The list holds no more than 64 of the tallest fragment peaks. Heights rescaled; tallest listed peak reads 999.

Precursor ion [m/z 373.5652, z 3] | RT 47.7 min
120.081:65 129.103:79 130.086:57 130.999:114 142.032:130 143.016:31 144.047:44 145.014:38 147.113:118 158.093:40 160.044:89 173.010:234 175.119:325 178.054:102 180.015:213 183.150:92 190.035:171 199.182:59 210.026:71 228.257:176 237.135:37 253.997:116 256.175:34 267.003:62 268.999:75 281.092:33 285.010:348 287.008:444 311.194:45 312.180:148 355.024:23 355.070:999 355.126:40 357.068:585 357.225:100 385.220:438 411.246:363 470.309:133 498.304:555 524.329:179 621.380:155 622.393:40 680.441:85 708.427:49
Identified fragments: 498.304 b4, 385.220 b3, 411.246 y3, 175.119 y1, 524.329 y4, 621.380 y5, 312.180 y2, 470.309 a4, 357.225 a3, 680.441 a6, 120.081 b2-NH3++, 708.427 b6, 311.194 y5++, 158.093 y1-NH3, 256.175 b2
Rank 1: RVELPIVHR, almost certain
Formula: C50H87N17O12; Calculated monoisotopic mass: 1117.6720 Da; Cleavages seen: 7 of 8; Order taken from the database: R1-V2

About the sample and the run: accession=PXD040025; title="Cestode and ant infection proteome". The biological source of the sample is Temnothorax nylanderi. Proteins were subjected to digestion with trypsin. Measured on Q Exactive HF (HCD).